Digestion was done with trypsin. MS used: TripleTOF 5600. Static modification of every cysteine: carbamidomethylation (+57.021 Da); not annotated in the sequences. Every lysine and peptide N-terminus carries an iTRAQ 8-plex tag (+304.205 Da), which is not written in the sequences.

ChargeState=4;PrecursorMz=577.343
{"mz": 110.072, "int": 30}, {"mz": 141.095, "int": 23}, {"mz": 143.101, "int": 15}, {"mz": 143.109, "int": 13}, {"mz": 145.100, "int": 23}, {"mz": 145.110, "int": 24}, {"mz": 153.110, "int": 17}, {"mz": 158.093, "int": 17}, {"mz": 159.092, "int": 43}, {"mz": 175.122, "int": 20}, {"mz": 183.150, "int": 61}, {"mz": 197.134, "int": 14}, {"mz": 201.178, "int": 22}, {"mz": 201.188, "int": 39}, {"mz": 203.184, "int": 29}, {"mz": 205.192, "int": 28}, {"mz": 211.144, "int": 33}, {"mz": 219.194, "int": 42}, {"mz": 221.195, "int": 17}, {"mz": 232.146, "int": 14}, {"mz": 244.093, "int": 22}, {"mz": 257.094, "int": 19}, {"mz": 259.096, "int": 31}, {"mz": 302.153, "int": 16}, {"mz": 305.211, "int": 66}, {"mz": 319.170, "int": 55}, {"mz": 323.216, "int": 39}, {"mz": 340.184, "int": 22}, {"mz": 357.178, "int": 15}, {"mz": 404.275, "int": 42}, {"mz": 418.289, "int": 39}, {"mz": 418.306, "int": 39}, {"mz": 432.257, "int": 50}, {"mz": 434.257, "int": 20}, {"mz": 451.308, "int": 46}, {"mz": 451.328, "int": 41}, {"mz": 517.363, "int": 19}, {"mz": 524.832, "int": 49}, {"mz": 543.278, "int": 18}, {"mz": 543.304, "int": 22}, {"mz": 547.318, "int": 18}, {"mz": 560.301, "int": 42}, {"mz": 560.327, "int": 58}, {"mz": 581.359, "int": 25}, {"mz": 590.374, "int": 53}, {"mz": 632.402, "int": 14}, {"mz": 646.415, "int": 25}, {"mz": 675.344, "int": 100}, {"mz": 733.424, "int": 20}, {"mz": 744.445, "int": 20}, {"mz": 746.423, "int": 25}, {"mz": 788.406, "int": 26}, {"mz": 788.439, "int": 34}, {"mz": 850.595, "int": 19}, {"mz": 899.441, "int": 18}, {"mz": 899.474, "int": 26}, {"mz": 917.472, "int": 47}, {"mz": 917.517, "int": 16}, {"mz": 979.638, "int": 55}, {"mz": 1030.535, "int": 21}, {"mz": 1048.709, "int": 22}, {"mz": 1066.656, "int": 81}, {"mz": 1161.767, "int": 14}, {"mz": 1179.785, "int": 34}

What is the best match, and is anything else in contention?
IKESLPIEIDQLSGR
Assignment confidence: high

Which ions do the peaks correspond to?
y1: 175.12
y3: 319.17
y4: 432.26
y6: 675.34
y7: 788.44
y8: 917.47
y9: 1030.54
b1: 418.29
b2: 850.60
b3: 979.64
b4: 1066.66
b5²⁺: 590.37
y1-NH3: 158.09
y8-H2O: 899.47
b4-H2O²⁺: 524.83
b5-H2O: 1161.77
int PIE: 340.18
int IDQ: 357.18
intact tag: 305.21

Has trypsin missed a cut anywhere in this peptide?
1 (after K2).